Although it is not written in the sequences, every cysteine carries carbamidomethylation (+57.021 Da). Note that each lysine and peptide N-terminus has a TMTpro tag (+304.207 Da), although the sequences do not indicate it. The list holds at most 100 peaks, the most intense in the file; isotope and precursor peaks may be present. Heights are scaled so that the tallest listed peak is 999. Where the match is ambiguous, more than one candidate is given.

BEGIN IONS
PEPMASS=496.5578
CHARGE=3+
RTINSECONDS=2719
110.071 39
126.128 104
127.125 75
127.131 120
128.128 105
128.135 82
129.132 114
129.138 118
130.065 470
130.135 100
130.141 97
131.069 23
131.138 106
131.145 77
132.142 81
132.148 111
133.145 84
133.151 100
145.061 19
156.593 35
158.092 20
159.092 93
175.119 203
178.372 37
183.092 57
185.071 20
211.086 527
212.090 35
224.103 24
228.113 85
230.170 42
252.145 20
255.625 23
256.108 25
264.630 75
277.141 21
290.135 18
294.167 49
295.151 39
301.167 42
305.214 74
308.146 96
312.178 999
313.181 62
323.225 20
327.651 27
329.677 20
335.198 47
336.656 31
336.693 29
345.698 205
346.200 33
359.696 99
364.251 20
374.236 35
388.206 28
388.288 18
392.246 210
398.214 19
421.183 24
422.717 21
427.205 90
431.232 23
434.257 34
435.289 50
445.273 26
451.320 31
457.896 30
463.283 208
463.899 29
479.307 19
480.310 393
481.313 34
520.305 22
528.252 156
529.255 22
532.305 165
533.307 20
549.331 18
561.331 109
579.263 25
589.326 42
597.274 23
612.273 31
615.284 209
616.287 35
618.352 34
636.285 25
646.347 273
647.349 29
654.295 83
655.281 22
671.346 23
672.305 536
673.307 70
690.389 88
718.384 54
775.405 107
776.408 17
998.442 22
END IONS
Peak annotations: 312.178 -> y_2, 672.305 -> y_6, 392.246 -> b_1, 615.284 -> y_5, 463.283 -> b_2, 175.119 -> y_1, 532.305 -> b_3-H3PO4, 528.252 -> y_4, 127.131 -> tag reporter, 129.138 -> tag reporter, 129.132 -> tag reporter, 132.148 -> tag reporter, 775.405 -> b_5-H3PO4, 131.138 -> tag reporter, 128.128 -> tag reporter, 126.128 -> tag reporter, 133.151 -> tag reporter, 130.135 -> tag reporter, 130.141 -> tag reporter, 308.146 -> y_5 2+, 159.092 -> immonium W, 427.205 -> y_3, 133.145 -> tag reporter, 654.295 -> y_6-H2O, 128.135 -> tag reporter, 132.142 -> tag reporter, 131.145 -> tag reporter, 264.630 -> y_4 2+, 127.125 -> tag reporter, 305.214 -> whole tag, 673.307 -> y_6 isotope, 313.181 -> y_2 isotope, 718.384 -> b_4-H3PO4, 435.289 -> a_2, 294.167 -> y_2-H2O, 110.071 -> immonium H, 295.151 -> y_2-NH3, 616.287 -> y_5 isotope, 156.593 -> y_2 2+, 336.656 -> y_6 2+, 612.273 -> b_3-H2O, 463.899 -> precursor-H3PO4 3+, 327.651 -> y_6-H2O 2+, 445.273 -> b_2-H2O, 421.183 -> y_7-NH3 2+, 255.625 -> y_4-H2O 2+, 597.274 -> y_5-H2O, 655.281 -> y_6-NH3, 529.255 -> y_4 isotope, 998.442 -> y_9-H3PO4, 533.307 -> b_3-H3PO4 isotope, 158.092 -> y_1-NH3, 364.251 -> a_1, 145.061 -> internal GS, 776.408 -> b_5-H3PO4 isotope
Best hit: SAS[Phospho]WGSTDHR
Match confidence: 0.99
PTMs: phosphorylation on S3
Elemental formula: C53[13C]7H92N17[15N]2O23P
Calculated monoisotopic mass: 1486.6527 Da
Explained intensity: 63%
Bond coverage: 8 of 9
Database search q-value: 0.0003
Source protein: Protein FAM117A (Fam117a, Q7TNF9)
Protein's organism: Mus musculus
Observed mass: 1486.652 Da
Order not shown by the fragments: S3-W4

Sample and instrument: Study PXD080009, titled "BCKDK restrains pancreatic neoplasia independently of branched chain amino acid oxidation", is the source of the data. Source organism: Mus musculus. Sample details: material: pancreas tissue; extract: phosphopeptide enrichment (Fe-NTA). Proteins were cut into peptides with trypsin. The instrument in this experiment was Orbitrap Fusion Lumos; ions were fragmented by HCD.